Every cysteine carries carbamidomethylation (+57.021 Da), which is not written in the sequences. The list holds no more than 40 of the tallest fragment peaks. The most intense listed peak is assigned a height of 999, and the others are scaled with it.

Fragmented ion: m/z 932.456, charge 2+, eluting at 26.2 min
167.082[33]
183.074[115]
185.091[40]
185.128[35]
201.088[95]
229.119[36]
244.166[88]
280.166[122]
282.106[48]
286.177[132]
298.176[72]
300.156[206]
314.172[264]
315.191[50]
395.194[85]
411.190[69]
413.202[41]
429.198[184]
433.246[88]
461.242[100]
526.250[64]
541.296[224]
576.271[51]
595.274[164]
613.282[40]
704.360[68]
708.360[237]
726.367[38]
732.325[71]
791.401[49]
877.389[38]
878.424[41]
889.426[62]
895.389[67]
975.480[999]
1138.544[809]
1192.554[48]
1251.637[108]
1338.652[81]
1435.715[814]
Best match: [Acetyl]-SAIDPSIYPSSYPEAPK (confidence 99%)
PTMs: acetylation on the N-terminus; Molecular formula: C85H126N18O29; Monoisotopic mass: 1862.8938 Da; Cleavages seen: 12 of 16; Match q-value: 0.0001
Peaks accounted for:
167.082[33] "internal PS-H2O"
183.074[115] "b2-H2O"
185.091[40] "internal PS"
185.128[35] "internal AI"
201.088[95] "b2"
229.119[36] "internal ID"
244.166[88] "y2"
280.166[122] "?"
282.106[48] "?"
286.177[132] "a3"
298.176[72] "y3-NH3"
300.156[206] "internal AID"
314.172[264] "b3"
315.191[50] "?"
395.194[85] "internal PEAP"
411.190[69] "b4-H2O"
413.202[41] "internal IDPS"
429.198[184] "b4"
433.246[88] "?"
461.242[100] "internal PSIY"
526.250[64] "b5"
541.296[224] "y5"
576.271[51] "?"
595.274[164] "b6-H2O"
613.282[40] "b6"
704.360[68] "y6"
708.360[237] "b7-H2O"
726.367[38] "b7"
732.325[71] "?"
791.401[49] "y7"
877.389[38] "?"
878.424[41] "y8"
889.426[62] "b8"
895.389[67] "?"
975.480[999] "y9"
1138.544[809] "y10"
1192.554[48] "?"
1251.637[108] "y11"
1338.652[81] "y12"
1435.715[814] "y13"

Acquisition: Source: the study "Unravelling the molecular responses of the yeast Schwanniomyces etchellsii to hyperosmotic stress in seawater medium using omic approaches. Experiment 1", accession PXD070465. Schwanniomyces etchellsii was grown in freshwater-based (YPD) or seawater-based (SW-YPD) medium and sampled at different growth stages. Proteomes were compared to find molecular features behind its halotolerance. The sample: organism: Schwanniomyces etchellsii; strain: CECT 11406; material: yeast cells. Digestion protease: trypsin. Data were collected on TripleTOF 6600+.